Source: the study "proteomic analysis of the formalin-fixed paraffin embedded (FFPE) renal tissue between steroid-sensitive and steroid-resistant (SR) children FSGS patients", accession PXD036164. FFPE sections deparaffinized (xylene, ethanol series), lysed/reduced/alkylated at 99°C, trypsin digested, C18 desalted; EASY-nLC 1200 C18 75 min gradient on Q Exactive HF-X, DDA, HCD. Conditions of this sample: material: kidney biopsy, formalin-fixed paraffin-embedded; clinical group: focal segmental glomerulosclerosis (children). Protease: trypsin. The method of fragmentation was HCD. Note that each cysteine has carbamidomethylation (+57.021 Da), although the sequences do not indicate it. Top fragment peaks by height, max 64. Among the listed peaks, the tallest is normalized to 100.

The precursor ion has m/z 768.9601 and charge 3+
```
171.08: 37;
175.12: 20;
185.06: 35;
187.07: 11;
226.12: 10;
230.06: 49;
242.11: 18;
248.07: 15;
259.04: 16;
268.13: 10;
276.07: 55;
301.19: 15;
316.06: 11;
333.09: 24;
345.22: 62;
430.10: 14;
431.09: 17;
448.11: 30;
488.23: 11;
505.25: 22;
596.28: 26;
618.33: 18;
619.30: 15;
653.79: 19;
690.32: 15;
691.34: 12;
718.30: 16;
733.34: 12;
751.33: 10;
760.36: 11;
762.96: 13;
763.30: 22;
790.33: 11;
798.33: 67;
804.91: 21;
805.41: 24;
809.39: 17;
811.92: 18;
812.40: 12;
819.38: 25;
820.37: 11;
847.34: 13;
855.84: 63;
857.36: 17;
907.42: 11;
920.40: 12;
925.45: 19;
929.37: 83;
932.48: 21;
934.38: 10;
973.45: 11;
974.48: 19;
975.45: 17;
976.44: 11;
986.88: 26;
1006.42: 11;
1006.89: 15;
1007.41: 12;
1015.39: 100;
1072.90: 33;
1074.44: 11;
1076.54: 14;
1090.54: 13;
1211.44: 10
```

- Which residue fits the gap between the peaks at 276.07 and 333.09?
  The distance between the peaks is 57.02, which fits the residue mass of glycine (G), 57.02.

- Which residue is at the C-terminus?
  K (lysine).

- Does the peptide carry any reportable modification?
  None.

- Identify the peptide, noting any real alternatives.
  CDGDFDCEDRTDEANCPTK (0.99)

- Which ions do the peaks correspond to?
  y17++ 1015.39
y15++ 929.37
y13++ 798.33
y14++ 855.84
y3 345.22
b2 276.07
y18++ 1072.90
b4 448.11
y16++ 986.88
y10++ 596.28
y7 819.38
b3 333.09
y4 505.25
y11++ 653.79
y12++ 718.30
y6 690.32
y17-NH3++ 1006.89
a2 248.07
b4-H2O 430.10
y14-NH3++ 847.34
precursor-H2O+++ 762.96
y4-NH3 488.23
y8 934.38

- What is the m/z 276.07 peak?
  The m/z 276.07 peak is b2, meaning the first 2 residues (CD), charge 1+.

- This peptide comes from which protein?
  Basement membrane-specific heparan sulfate proteoglycan core protein (HSPG2, P98160), residues 344 to 362.

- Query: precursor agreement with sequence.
  Against the calculated m/z of 768.9528, the error is +9.5 ppm.

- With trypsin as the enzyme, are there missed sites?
  The chain stayed uncut after R10, which makes 1.